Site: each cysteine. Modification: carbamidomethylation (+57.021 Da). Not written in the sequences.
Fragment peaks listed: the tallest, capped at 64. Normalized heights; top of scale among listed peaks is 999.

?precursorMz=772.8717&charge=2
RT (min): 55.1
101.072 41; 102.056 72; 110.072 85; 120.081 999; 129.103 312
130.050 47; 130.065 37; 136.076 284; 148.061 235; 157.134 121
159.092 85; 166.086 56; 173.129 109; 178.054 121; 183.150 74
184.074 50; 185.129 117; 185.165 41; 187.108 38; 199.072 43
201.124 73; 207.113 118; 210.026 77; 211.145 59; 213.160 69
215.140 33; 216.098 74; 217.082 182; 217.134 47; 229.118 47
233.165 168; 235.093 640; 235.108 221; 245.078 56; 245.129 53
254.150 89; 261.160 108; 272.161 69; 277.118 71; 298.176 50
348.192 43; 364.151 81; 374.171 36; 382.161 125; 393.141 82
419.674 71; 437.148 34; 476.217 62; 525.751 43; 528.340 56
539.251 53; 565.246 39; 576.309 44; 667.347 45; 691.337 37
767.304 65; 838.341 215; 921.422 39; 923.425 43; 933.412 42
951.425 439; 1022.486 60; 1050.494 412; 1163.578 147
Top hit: KCEFSDALVLFSE
Reliability: almost certain
Modified residues: only the fixed ones
Elemental formula: C69H105N15O23S
Theoretical neutral mass: 1543.7228 Da
Matched intensity: 67%
Cleavages seen: 8 of 12
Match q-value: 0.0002
Ions assigned:
101.072 41 "unknown"; 102.056 72 "immonium E"; 110.072 85 "unknown"; 120.081 999 "immonium F"; 129.103 312 "unknown"
130.050 47 "y1-H2O"; 130.065 37 "unknown"; 136.076 284 "unknown"; 148.061 235 "y1"; 157.134 121 "int. AL-CO"
159.092 85 "unknown"; 166.086 56 "unknown"; 173.129 109 "unknown"; 178.054 121 "unknown"; 183.150 74 "unknown"
184.074 50 "unknown"; 185.129 117 "int. AL"; 185.165 41 "int. LV-CO"; 187.108 38 "unknown"; 199.072 43 "unknown"
201.124 73 "unknown"; 207.113 118 "int. FS-CO"; 210.026 77 "unknown"; 211.145 59 "unknown"; 213.160 69 "int. LV"
215.140 33 "unknown"; 216.098 74 "unknown"; 217.082 182 "y2-H2O"; 217.134 47 "unknown"; 229.118 47 "unknown"
233.165 168 "int. LF-CO"; 235.093 640 "y2"; 235.108 221 "int. FS"; 245.078 56 "unknown"; 245.129 53 "unknown"
254.150 89 "unknown"; 261.160 108 "int. LF"; 272.161 69 "unknown"; 277.118 71 "int. EF"; 298.176 50 "unknown"
348.192 43 "int. LFS"; 364.151 81 "y3-H2O"; 374.171 36 "unknown"; 382.161 125 "y3"; 393.141 82 "unknown"
419.674 71 "b7²⁺"; 437.148 34 "int. CEF"; 476.217 62 "b8²⁺"; 525.751 43 "b9²⁺"; 528.340 56 "unknown"
539.251 53 "unknown"; 565.246 39 "b4"; 576.309 44 "y5-H2O"; 667.347 45 "unknown"; 691.337 37 "unknown"
767.304 65 "b6"; 838.341 215 "b7"; 921.422 39 "unknown"; 923.425 43 "a8"; 933.412 42 "b8-H2O"
951.425 439 "b8"; 1022.486 60 "unknown"; 1050.494 412 "b9"; 1163.578 147 "b10"

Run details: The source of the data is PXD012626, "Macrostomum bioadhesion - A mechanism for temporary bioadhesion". Organism: Macrostomum lignano. The sample: strain: DV1; material: tail tissue; extract: deglycosylated. Peptides were produced with Lys-N as the protease. The fragmentation method was HCD, and the measurements were made on Q Exactive.